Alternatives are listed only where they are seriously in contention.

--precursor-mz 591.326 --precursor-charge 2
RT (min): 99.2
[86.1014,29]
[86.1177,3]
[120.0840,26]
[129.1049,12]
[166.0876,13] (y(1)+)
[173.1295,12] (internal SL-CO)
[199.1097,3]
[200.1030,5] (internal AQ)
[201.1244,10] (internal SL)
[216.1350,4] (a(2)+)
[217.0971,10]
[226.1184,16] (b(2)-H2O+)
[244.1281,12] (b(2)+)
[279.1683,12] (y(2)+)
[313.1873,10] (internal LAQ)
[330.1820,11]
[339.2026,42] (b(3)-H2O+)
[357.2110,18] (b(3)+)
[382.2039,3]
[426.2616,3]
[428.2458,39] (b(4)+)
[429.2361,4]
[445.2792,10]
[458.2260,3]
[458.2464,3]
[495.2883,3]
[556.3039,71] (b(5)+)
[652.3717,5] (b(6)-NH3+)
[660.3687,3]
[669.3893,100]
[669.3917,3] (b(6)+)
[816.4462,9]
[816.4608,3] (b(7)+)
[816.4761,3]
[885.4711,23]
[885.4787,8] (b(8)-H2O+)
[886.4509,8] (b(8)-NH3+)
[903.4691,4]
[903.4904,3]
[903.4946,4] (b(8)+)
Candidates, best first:
#1 [Carbamidomethyl]-VSLAQLFSIF, moderate, 75%

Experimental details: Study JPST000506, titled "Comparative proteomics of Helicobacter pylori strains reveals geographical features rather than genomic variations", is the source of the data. Enzyme: trypsin.